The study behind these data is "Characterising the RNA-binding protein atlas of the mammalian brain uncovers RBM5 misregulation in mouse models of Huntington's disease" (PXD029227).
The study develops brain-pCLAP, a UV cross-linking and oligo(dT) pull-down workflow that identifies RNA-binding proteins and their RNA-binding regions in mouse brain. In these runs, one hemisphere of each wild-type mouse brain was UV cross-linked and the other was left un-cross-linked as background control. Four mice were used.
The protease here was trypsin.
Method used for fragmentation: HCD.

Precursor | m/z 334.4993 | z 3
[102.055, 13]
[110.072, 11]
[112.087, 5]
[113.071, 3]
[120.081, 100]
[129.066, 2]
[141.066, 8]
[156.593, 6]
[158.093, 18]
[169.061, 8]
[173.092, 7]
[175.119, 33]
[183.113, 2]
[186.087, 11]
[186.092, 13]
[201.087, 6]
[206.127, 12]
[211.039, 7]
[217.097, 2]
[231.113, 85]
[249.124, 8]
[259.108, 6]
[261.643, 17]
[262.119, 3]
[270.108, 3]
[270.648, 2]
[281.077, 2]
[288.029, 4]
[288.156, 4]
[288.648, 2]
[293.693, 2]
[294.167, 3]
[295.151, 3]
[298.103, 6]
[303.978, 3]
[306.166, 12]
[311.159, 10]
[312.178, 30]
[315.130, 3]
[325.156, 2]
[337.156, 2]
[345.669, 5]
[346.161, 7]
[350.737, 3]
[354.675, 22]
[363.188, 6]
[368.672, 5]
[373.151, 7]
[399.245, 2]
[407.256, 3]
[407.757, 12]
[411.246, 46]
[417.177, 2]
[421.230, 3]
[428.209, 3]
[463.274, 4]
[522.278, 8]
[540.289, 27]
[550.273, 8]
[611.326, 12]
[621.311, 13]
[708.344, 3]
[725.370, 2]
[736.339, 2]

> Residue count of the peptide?
8 residues long.

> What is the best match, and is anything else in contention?
EFNAEVHR
Match probability: 99%

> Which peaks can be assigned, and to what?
{"a1": 102.055, "imm(H)": 110.072, "imm(R-NH3)": 112.087, "imm(F)": 120.081, "y2^2": 156.593, "y1-NH3": 158.093, "internal AE-CO": 173.092, "y1": 175.119, "internal NA": 186.087, "internal AE": 201.087, "y3^2": 206.127, "a2": 249.124, "b2-H2O": 259.108, "y4-H2O^2": 261.643, "internal FN": 262.119, "y4^2": 270.648, "y2-H2O": 294.167, "y2-NH3": 295.151, "y5^2": 306.166, "y2": 312.178, "internal NAE": 315.130, "y6-NH3^2": 354.675, "y6^2": 363.188, "b3-H2O": 373.151, "y3": 411.246, "y7-NH3^2": 428.209, "y4-H2O": 522.278, "y4": 540.289, "y5": 611.326, "y6-NH3": 708.344, "y6": 725.370}

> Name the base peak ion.
The annotation at m/z 120.081 is imm(F), which stands for the immonium ion of phenylalanine.